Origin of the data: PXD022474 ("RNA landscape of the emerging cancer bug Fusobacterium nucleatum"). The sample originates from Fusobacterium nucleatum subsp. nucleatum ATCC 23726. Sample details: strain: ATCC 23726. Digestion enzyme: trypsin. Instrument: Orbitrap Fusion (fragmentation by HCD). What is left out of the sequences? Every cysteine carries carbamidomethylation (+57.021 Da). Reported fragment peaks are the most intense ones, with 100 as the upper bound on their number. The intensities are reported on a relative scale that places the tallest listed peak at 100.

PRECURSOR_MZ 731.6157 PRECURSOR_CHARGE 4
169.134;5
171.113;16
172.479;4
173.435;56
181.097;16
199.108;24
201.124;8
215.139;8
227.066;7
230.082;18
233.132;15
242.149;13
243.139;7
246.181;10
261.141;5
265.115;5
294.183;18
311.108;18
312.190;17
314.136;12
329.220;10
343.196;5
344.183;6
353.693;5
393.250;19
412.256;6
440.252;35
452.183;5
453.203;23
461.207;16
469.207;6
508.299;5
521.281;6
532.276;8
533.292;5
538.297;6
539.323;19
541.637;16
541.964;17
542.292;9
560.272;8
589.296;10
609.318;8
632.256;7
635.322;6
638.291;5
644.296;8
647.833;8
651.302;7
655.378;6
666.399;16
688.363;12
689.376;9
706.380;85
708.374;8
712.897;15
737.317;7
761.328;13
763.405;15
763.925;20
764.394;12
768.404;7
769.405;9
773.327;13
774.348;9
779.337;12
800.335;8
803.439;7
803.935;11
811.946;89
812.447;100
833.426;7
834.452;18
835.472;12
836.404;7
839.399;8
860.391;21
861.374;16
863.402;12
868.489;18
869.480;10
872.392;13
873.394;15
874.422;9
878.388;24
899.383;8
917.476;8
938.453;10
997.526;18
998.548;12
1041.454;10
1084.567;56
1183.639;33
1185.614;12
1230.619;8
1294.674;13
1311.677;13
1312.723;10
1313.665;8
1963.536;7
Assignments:
| m/z | ion |
|---|---|
| 246.18 | y2 +VK |
| 393.25 | y3 +F |
| 609.32 | y5 +TD |
| 706.38 | y6 +P |
| 353.69 | y6²⁺ |
| 997.53 | y8 +YK |
| 1084.57 | y9 +S |
| 1183.64 | y10 +V |
| 1311.68 | y11 +Q |
| 712.90 | y12²⁺ +L |
| 763.41 | y13²⁺ +T |
| 811.95 | y14²⁺ +P |
| 541.64 | y14³⁺ |
| 868.49 | y15²⁺ +L |
| 878.39 | b7 |
| 1041.45 | b8 +Y |
| 688.36 | y6-H2O |
| 1294.67 | y11-NH3 |
| 647.83 | y11-NH3²⁺ |
| 803.44 | y14-NH3²⁺ |
| 227.07 | b2-H2O |
| 469.21 | b4-H2O |
| 860.39 | b7-H2O |
| 861.37 | b7-NH3 |
| 294.18 | int LPT-H2O |
| 312.19 | int LPT |
| 314.14 | int PTD |
| 343.20 | int TLQ |
| 440.25 | int PTLQ |
| 461.21 | int PTDF |
| 539.32 | int PTLQV |
| 560.27 | int PTDFV |
| 803.94 | y14-NH3²⁺+i |
| 812.45 | y14²⁺+i |
Top candidate: (ac)-DSNKYEVYM(ox)LPTLQVSYKPTDFVK 0.85
Mods: acetylation on the N-terminus and oxidation on M9; Chemical formula: C134H203N29O42S; Monoisotopic mass: 2922.4361 Da; Precursor error: -0.8 ppm; Share of listed intensity explained: 52%; Cleavages seen: 14 of 23; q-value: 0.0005; From protein: Major outer membrane protein (HMPREF0397_1003, D5RCR8); Protein positions: 308-331; Taxon: Fusobacterium nucleatum; Residues whose order the peaks leave open: D1-V7, Y17-K18, T20-D21, V23-K24